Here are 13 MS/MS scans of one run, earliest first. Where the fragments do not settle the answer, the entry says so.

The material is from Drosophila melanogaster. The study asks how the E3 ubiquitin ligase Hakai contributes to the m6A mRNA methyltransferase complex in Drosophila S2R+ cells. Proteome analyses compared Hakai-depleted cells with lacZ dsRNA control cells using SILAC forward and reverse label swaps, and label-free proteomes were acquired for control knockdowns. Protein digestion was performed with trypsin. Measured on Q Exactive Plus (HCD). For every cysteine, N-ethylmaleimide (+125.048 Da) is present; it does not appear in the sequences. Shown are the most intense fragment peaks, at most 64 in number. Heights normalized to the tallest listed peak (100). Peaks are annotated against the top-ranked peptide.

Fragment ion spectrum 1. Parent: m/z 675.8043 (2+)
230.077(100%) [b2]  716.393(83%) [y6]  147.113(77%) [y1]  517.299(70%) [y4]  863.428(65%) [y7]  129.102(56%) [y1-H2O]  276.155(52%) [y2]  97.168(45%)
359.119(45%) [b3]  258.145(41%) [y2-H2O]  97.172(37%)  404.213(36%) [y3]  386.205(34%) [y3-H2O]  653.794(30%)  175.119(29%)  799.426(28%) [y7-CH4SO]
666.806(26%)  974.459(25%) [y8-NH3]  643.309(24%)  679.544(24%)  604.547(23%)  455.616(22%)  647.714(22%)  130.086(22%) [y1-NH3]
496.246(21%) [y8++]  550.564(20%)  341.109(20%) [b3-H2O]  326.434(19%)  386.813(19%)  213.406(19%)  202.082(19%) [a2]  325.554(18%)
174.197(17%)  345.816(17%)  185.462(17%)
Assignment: NDEQM(ox)AQLQEK via the M+1 peak 0.99
Theoretical neutral mass: 1348.5929 Da | Bond coverage: 8 of 10 | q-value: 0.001 | Order taken from the database: N1-D2, A6-Q7

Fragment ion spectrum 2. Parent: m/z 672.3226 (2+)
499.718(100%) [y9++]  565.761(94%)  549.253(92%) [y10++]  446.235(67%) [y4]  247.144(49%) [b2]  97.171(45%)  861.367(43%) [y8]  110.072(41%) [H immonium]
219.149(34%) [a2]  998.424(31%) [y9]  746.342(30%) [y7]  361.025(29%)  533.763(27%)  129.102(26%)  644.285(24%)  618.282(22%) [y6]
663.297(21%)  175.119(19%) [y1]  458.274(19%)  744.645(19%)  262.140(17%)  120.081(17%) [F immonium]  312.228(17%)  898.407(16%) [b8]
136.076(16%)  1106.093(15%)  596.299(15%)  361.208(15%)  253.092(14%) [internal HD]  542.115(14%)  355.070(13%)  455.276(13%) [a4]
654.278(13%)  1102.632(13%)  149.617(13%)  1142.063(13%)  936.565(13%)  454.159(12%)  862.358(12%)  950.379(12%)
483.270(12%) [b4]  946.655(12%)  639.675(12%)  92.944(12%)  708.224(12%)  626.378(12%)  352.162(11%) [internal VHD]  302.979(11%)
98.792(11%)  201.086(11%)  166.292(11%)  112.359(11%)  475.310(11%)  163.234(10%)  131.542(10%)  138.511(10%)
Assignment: FVVHDQGN(deam)SSPR 0.99
Theoretical neutral mass: 1342.6266 Da | Precursor error: +3.0 ppm | Bond coverage: 7 of 11 | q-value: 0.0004 | Order taken from the database: F1-V2, G7-N8, S9-P11

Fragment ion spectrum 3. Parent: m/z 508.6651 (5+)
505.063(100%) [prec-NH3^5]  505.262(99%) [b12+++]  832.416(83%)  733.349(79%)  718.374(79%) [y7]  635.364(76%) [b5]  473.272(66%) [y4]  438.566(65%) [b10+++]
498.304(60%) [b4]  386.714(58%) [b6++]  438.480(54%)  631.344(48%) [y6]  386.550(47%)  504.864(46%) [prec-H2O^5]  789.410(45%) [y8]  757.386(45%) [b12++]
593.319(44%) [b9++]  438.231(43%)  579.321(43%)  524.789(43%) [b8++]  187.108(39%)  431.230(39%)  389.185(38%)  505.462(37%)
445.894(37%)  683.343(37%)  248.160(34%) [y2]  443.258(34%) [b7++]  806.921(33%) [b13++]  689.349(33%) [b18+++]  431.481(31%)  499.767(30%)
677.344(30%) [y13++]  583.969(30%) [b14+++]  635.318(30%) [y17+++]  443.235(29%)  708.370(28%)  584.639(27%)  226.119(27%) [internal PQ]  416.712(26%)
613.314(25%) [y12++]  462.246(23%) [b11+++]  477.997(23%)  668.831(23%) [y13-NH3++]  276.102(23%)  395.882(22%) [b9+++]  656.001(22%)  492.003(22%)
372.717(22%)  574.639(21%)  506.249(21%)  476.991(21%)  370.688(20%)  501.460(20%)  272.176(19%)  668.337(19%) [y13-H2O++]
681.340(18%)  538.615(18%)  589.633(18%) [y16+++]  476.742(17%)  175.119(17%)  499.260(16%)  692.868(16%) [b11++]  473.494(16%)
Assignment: REVLHHIYHQAEVHASGTPQTK via the M+1 peak 0.99
Theoretical neutral mass: 2537.2888 Da | Bond coverage: 15 of 21 | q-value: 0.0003 | Order taken from the database: R1-L4, G17-T18, P19-Q20, T21-K22

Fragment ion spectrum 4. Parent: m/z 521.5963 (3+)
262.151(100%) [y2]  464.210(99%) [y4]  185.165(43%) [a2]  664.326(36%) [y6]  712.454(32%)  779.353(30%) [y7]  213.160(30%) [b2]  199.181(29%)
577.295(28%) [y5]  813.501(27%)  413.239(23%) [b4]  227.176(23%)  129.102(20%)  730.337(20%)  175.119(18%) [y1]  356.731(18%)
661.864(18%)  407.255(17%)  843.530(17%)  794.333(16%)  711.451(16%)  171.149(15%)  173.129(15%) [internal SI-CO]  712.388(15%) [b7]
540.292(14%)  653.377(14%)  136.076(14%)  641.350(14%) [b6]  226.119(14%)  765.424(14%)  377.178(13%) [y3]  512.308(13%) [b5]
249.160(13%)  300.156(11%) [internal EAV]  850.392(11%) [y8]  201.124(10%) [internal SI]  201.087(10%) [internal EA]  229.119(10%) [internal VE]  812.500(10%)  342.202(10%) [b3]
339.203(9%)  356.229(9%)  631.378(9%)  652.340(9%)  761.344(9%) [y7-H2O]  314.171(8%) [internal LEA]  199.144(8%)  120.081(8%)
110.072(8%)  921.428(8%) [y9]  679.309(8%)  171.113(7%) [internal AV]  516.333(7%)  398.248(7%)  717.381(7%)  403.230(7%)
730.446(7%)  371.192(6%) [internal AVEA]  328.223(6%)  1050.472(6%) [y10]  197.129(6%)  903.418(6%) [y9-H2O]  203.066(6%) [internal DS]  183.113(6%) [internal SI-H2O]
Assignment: VLEAVEAADSISDSR via the M+1 peak 0.99
Theoretical neutral mass: 1560.7631 Da | Bond coverage: 13 of 14 | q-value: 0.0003 | Order taken from the database: V1-L2

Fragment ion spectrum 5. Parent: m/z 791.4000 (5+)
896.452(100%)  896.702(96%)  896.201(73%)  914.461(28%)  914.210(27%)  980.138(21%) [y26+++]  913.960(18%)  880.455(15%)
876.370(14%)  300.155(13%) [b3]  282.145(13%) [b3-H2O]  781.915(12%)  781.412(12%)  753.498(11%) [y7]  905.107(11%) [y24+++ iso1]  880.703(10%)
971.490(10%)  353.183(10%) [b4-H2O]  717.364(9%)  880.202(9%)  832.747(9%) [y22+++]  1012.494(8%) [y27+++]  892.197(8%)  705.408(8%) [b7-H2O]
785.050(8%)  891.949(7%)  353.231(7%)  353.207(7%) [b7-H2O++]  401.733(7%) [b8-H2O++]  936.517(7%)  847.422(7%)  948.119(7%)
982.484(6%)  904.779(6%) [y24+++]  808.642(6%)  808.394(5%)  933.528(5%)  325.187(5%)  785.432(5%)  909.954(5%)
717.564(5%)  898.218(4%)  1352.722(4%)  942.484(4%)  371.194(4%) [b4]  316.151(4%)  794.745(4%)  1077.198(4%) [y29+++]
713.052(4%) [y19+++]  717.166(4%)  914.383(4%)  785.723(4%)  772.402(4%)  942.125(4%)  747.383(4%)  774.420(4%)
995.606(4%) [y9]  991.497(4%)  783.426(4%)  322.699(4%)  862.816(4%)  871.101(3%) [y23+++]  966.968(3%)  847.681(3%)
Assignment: EGLAPVRPPPPETDDEDEGVFRTM(ox)PHANQPILIAAR via the M+1 peak 0.80

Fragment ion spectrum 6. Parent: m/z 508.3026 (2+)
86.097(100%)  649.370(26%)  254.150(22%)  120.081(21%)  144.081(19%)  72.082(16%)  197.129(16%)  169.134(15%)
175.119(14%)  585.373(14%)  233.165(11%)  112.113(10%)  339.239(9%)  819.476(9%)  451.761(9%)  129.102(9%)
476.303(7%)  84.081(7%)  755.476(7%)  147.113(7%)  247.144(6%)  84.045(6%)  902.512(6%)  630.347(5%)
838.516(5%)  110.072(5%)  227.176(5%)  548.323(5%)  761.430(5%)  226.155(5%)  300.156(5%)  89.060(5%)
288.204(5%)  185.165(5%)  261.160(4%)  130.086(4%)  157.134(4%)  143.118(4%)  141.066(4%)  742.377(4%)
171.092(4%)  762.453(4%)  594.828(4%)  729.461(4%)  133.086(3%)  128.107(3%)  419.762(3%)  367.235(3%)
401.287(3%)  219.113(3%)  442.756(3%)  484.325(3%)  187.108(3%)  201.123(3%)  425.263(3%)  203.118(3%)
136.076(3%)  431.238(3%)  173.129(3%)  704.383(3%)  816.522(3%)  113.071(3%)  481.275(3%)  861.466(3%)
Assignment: no confident match

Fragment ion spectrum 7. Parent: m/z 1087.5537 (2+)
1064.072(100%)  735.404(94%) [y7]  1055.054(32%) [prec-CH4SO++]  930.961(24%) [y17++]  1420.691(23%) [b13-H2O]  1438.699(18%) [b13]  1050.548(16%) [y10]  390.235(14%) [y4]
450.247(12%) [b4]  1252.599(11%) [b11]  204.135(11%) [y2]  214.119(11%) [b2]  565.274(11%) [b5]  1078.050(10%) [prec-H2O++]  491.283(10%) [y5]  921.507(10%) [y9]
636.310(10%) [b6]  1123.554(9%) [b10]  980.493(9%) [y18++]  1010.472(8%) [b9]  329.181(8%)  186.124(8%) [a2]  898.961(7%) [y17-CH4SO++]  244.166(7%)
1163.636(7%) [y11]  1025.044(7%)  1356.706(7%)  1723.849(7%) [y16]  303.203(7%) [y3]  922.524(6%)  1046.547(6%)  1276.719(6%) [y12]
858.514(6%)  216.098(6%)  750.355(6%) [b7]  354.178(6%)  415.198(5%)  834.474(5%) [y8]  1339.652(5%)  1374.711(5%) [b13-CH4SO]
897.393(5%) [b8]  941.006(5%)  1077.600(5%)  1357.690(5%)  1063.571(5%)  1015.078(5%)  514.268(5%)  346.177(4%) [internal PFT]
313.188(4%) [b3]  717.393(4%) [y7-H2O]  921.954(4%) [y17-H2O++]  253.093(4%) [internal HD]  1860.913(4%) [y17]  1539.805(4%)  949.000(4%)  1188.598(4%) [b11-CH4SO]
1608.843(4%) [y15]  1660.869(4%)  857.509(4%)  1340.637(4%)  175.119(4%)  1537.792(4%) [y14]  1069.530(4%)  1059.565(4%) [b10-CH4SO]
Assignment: NVVHDANM(ox)LIESVPFTSVGK via the M+1 peak 0.99
Theoretical neutral mass: 2172.0885 Da | Bond coverage: 16 of 19 | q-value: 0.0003 | Order taken from the database: N1-V2, P14-F15, G19-K20

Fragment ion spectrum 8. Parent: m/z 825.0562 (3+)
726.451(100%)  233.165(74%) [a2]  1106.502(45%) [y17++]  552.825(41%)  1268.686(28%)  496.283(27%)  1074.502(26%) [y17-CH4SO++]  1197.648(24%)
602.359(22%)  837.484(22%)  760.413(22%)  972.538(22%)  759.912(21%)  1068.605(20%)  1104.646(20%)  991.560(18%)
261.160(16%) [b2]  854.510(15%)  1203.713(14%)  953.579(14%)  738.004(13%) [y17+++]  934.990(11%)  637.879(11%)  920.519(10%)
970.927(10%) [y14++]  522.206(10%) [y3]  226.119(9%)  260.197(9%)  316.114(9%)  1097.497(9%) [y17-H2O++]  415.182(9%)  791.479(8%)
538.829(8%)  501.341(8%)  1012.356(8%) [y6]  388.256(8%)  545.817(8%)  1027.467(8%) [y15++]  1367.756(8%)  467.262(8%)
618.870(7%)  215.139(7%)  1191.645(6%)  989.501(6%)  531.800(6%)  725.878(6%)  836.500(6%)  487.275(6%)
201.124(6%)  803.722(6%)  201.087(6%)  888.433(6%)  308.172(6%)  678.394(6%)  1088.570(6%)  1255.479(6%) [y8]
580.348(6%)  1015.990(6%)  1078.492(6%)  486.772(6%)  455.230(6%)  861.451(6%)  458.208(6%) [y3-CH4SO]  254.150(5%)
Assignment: FIGTISDKELIDKCFDCM(ox)K via the M+1 peak 0.85
Theoretical neutral mass: 2471.1423 Da | Bond coverage: 6 of 18 | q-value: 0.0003 | Order taken from the database: F1-I2, G3-T4, S6-I11, D12-K13, C14-D16, C17-K19

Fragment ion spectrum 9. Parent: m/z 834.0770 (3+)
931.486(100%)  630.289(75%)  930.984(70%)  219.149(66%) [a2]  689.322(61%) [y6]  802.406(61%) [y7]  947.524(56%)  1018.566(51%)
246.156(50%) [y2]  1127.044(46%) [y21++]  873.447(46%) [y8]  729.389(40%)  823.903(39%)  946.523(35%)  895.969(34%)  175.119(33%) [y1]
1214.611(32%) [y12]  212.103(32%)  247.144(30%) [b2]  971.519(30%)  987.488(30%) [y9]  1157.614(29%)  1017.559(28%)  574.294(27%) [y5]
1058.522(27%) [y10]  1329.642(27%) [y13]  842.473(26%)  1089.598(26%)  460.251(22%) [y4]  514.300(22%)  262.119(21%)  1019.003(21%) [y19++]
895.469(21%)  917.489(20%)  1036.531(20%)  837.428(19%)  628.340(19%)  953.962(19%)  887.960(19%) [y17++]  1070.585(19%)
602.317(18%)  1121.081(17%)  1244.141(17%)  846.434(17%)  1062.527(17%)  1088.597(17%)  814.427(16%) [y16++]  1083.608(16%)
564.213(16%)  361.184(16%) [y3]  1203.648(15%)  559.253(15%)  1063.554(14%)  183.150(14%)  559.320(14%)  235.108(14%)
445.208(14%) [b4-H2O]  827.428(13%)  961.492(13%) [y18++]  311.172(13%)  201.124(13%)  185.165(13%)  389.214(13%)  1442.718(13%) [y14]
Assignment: VFSEDFFGKLDGVANALDNVDAR via the M+1 peak 0.99
Theoretical neutral mass: 2498.2078 Da | Bond coverage: 18 of 22 | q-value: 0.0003 | Order taken from the database: V1-F2, S3-E4, G8-K9, G12-V13

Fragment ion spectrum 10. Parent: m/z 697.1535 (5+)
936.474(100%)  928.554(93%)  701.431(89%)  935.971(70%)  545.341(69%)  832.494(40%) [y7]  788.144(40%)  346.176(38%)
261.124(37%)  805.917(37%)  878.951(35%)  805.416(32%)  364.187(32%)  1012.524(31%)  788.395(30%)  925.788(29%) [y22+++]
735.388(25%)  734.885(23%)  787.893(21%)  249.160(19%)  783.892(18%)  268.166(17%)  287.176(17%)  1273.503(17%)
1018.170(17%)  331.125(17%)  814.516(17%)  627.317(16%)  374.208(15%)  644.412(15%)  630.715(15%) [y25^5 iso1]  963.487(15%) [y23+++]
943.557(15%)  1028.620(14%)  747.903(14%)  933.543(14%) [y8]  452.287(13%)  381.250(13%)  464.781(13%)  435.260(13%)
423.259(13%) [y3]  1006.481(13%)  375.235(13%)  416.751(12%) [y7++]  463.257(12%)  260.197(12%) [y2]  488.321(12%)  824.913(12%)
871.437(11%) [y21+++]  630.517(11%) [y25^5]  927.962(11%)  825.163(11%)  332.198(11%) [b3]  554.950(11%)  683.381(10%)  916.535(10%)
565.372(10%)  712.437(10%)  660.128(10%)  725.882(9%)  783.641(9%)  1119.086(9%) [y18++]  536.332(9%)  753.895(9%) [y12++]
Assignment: IAFPYLYNNM(ox)PHFVHLSWYHTPNVVYIK via the M+2 peak 0.65 or IAFPYLYN(deam)NM(ox)PHFVHLSWYHTPNVVYIK via the M+1 peak 0.10 or IAFPYLYNN(deam)M(ox)PHFVHLSWYHTPNVVYIK via the M+1 peak 0.10

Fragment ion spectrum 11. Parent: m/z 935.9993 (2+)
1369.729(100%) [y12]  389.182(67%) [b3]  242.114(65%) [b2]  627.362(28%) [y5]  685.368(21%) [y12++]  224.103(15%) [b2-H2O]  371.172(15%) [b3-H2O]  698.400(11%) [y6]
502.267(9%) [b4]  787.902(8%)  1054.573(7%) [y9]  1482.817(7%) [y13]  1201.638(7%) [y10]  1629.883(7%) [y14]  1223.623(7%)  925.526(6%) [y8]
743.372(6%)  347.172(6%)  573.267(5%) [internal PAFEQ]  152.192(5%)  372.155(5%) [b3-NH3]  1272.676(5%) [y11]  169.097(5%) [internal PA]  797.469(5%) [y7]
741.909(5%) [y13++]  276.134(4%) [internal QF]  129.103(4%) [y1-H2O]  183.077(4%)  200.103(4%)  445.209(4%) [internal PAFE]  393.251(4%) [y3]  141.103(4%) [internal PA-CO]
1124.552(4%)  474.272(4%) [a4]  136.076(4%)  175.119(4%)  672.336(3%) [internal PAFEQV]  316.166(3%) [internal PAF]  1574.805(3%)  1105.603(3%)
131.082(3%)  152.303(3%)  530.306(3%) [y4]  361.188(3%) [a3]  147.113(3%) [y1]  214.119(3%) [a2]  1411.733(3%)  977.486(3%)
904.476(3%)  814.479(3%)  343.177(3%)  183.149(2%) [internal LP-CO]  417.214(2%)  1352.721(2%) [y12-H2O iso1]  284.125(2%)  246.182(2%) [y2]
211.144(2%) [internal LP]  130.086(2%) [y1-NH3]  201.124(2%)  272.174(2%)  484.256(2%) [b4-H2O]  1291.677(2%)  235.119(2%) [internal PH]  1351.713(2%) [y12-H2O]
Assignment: (ac)-AQFLPAFEQVAPHFVK 0.80

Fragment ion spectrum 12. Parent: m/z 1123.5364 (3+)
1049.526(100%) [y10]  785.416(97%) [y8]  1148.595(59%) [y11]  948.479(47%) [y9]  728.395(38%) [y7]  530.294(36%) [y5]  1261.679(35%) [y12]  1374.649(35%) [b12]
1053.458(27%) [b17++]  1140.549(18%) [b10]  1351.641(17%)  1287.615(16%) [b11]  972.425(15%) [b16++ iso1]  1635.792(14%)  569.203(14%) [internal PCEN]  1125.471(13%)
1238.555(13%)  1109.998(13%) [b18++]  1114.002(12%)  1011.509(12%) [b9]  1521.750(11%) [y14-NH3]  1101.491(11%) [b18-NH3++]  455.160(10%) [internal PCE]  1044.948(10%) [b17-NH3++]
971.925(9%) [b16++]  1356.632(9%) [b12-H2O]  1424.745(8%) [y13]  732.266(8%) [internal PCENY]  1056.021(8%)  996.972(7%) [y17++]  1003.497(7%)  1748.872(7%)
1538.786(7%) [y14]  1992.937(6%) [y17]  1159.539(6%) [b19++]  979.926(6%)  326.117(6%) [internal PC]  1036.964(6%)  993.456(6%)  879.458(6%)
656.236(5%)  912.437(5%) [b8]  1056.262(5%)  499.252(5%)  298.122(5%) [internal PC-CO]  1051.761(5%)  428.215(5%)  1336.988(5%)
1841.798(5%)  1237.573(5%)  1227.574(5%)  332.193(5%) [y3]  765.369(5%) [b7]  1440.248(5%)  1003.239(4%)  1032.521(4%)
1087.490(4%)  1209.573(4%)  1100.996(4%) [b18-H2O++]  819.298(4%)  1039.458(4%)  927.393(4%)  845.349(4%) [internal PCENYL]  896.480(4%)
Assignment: FPHPGTQFVEFSPCENYLVTYGPTPTGQK via the M+2 peak 0.99
Theoretical neutral mass: 3365.5703 Da | Bond coverage: 16 of 28 | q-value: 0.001 | Order taken from the database: F1-Q7, P13-E15, P23-T24, P25-T26, G27-K29

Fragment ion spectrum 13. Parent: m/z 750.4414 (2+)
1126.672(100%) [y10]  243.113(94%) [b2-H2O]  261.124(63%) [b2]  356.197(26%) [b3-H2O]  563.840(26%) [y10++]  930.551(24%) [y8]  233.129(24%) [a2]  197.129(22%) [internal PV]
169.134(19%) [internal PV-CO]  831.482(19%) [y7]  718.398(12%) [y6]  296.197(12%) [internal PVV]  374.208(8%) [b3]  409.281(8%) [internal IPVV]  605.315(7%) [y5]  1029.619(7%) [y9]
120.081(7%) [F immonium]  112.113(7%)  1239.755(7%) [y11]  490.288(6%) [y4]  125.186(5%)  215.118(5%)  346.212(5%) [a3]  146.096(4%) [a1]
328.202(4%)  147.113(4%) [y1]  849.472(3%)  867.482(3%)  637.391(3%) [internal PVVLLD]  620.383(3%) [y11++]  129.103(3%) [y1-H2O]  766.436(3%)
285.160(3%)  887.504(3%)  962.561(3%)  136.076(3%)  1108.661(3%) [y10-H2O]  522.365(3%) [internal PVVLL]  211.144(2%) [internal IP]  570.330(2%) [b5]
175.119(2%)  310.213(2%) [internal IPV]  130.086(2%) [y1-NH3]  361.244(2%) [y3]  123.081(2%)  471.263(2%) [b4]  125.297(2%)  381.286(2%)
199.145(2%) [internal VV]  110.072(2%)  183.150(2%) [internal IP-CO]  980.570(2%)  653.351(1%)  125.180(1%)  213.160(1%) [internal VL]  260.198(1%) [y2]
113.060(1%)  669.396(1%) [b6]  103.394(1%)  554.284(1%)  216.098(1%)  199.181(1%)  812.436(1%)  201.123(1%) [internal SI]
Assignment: (+26)-FSIPVVLLDETLK 0.85
Theoretical neutral mass: 1498.8647 Da | Precursor error: +2.4 ppm | Bond coverage: 11 of 12 | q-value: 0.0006 | Order taken from the database: F1-S2